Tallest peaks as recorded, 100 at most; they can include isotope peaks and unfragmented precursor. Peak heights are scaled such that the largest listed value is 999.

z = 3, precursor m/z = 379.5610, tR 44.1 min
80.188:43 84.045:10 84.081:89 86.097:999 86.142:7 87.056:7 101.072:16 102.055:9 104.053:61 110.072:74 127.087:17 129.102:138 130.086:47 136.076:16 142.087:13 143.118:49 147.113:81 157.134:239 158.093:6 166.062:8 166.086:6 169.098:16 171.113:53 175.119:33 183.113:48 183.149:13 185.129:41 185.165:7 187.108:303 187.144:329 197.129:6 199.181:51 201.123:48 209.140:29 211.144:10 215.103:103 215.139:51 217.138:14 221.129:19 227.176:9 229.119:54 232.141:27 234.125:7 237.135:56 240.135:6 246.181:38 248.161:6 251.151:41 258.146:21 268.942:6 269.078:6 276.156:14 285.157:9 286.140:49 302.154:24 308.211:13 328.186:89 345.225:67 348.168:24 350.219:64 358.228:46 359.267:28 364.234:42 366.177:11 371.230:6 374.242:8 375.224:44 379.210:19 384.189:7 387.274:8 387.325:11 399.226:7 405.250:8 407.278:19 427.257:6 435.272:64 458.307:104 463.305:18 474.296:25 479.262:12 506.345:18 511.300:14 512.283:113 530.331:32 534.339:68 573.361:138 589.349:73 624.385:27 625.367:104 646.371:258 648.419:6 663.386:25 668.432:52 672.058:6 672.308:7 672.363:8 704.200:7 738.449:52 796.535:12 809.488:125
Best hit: LDVAIIHVQ(deam)K - confident
PTMs: deamidation on Q9; Monoisotopic mass: 1135.6601 Da; Precursor mass error: +0.9 ppm; Explained intensity: 44%; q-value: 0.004; Observed mass: 1135.661 Da; Residues whose order the peaks leave open: L1-D2
Fragment assignments: y1 at 147.113; y2 at 276.156; y3 at 375.224; y4 at 512.283; y5 at 625.367; y6 at 738.449; y7 at 809.488; y7^2+ at 405.250; b2 at 229.119; b3 at 328.186; b4 at 399.226; y1-H2O at 129.102; y1-NH3 at 130.086; y2-H2O at 258.146; a2 at 201.123; a4 at 371.230; DVA internal at 286.140; IHV internal at 350.219; IIH internal at 364.234; HVQ(deam) internal at 366.177; AIIH internal at 435.272; IIHV internal at 463.305; IHVQ(deam) internal at 479.262; K-NH3 immonium at 84.081; L/I immonium at 86.097; H immonium at 110.072

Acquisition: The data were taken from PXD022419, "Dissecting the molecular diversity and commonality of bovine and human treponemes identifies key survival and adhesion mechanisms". The sample: organism: Treponema phagedenis; material: cell pellet. Proteins were digested with trypsin. The data come from Q Exactive.